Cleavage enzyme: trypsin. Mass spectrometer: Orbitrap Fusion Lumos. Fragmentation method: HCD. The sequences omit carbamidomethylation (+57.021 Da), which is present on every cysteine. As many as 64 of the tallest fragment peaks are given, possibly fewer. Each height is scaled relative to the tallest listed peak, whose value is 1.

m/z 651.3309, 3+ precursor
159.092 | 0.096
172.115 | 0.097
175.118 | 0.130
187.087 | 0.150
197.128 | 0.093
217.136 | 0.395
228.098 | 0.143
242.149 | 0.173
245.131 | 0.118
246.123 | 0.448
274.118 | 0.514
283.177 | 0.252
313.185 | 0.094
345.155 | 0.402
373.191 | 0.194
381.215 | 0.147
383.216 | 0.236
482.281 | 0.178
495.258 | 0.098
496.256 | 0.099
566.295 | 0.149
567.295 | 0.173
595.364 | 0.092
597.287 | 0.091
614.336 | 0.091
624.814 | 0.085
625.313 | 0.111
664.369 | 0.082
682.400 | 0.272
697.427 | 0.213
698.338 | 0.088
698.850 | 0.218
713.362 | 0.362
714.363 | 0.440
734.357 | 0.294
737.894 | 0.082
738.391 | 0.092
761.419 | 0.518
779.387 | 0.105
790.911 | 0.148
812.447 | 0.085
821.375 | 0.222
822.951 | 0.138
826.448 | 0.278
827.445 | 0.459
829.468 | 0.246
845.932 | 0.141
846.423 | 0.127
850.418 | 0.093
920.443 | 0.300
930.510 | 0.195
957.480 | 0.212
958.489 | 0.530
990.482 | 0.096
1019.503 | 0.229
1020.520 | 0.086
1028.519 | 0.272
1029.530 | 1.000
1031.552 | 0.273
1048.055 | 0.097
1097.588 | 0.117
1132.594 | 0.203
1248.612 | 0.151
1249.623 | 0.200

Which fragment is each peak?
y1 +R 175.118 | y3 +AH 383.216 | y4 +V 482.281 | y5 +L 595.364 | y6 +S 682.400 | y7 +F 829.468 | y8 +T 930.510 | y9 +T 1031.552 | y11 +GC 1248.612 | y11++ 624.814 | y12++ +F 698.338 | b2 +ML 245.131 | b3 +Q 373.191 | y7-NH3 812.447 | y15-NH3++ 845.932 | a2 217.136 | internal QLA 313.185 | y11++ isotope 625.313 | y11 isotope 1249.623

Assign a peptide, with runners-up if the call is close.
- MLQLAFGCTTFSLVAHR (prob. 90%)

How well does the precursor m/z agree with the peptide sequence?
Error in ppm: -5.1 (calculated m/z 651.3342).

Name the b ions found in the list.
b2 and b3.

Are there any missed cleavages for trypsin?
No missed sites.